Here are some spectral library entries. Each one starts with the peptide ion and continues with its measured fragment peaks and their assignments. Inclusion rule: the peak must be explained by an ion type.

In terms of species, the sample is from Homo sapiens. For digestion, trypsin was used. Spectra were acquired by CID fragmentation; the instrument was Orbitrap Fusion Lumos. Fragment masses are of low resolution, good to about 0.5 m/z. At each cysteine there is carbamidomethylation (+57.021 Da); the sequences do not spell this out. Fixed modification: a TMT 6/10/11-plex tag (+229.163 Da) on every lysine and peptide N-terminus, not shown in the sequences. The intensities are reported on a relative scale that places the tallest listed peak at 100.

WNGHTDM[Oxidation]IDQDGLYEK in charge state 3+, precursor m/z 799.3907
376.35 23 y1
470.95 13 b6++
505.32 42 y2
506.34 10 y2 13C
512.41 7 b2-H2O
544.45 28 b7++
601.02 25 b8++
649.47 14 b9-H2O++
658.49 83 b9++
668.40 94 y3
669.41 31 y3 13C
722.52 37 b10++
724.36 17 b4
725.38 6 b4 13C
771.02 30 b11-H2O++
780.06 100 b11++
781.55 25 y4
782.45 8 y4 13C
808.57 48 b12++
825.31 8 b5
838.50 58 y5
839.55 24 y5 13C
856.15 17 b13-H2O++
865.15 95 b13++
940.44 10 b6
946.68 46 b14++
953.52 29 y6
954.55 12 y6 13C
1002.20 5 b15-H2O++
1011.23 40 b15++
1064.52 10 y7-NH3
1065.54 7 y7-NH3 13C
1081.58 22 y7
1082.58 13 y7 13C
1196.62 19 y8
1197.63 11 y8 13C
Estimated confidence: confident, 99%